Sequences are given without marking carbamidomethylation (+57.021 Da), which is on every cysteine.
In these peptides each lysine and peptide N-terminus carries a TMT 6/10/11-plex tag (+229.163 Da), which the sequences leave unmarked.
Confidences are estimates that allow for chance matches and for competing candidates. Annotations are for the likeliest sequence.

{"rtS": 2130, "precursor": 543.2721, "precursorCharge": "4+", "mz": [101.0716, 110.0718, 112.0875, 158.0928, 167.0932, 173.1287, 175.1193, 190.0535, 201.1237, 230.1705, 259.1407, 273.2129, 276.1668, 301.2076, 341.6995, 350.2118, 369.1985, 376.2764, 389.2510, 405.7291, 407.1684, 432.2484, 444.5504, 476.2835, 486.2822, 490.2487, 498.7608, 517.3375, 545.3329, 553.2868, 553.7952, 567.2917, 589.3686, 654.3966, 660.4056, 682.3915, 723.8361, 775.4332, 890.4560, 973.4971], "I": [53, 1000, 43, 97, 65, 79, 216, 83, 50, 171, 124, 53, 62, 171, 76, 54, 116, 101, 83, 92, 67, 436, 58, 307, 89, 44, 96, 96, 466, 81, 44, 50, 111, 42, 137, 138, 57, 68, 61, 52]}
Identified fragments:
Imm-Q	101.0716
Imm-H	110.0718
Imm-R-NH3	112.0875
y1-NH3	158.0928
internal LS-CO	173.1287
y1	175.1193
internal LS	201.1237
cleaved tag	230.1705
y2-NH3	259.1407
a1	273.2129
y2	276.1668
b1	301.2076
b4^2	341.6995
y3	389.2510
b5^2	405.7291
b2	432.2484
y4	476.2835
b7-NH3^2	490.2487
b7^2	498.7608
a3	517.3375
b3	545.3329
b8^2	567.2917
y5	589.3686
a4	654.3966
y6	660.4056
b4	682.3915
y7	775.4332
y8	890.4560
y9-CH4SO	973.4971
Rank 1: AMLHQEGHM(ox)DDALSLTR [99%]
Chemical formula: C87[13C]4H149N26[15N]O30S2; Calculated monoisotopic mass: 2169.0510 Da; Precursor error: +3.8 ppm; Intensity explained: 85%; Bond coverage: 15 of 16; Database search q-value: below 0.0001; Protein match: Ryanodine receptor 1 (Ryr1, E9PZQ0); Residues: 377-393; Residues the ladder does not order: E6-G7

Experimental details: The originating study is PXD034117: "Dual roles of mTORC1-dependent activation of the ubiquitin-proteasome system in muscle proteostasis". The sample comes from Mus musculus. Recorded for this sample: material: skeletal muscle. Enzymatic digestion was performed using trypsin. For these measurements the instrument was Q Exactive HF.